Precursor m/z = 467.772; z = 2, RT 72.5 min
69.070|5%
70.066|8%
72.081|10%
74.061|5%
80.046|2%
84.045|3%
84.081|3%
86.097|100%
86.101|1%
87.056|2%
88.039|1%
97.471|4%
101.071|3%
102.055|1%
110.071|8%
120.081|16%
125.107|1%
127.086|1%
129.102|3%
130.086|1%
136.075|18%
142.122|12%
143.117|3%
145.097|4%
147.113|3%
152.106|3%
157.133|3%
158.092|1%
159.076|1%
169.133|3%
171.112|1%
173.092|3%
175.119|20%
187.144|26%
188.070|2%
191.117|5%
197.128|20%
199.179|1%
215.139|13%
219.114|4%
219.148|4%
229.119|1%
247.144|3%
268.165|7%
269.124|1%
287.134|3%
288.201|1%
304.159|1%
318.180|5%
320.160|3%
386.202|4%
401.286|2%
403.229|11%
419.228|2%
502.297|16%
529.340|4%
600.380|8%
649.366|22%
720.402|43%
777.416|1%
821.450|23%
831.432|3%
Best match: ITAFVVER (prob. 0.99)
PTMs: none; Elemental formula: C43H71N11O12; Theoretical neutral mass: 933.5284 Da; Matched intensity: 77%; From protein: Very long-chain specific acyl-CoA dehydrogenase, mitochondrial (Acadvl, P50544); Protein positions: 280-287; Observed mass: 933.529 Da
Explained peaks: 175.119: y1; 304.159: y2; 403.229: y3; 502.297: y4; 649.366: y5; 720.402: y6; 821.450: y7; 215.139: b2; 158.092: y1-NH3; 287.134: y2-NH3; 386.202: y3-NH3; 197.128: b2-H2O; 268.165: b3-H2O; 187.144: a2; 145.097: internal TA-CO; 173.092: internal TA; 191.117: internal AF-CO; 219.114: internal AF; 219.148: internal FV-CO; 229.119: internal VE; 247.144: internal FV; 318.180: internal AFV; 320.160: internal TAF; 419.228: internal TAFV; 72.081: immonium V; 74.061: immonium T; 84.045: immonium E-H2O; 86.097: immonium L/I; 102.055: immonium E; 120.081: immonium F

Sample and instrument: Organism: Mus musculus. Peptides were produced with trypsin as the protease. Tandem mass spectra were obtained on Q Exactive Plus by means of HCD fragmentation.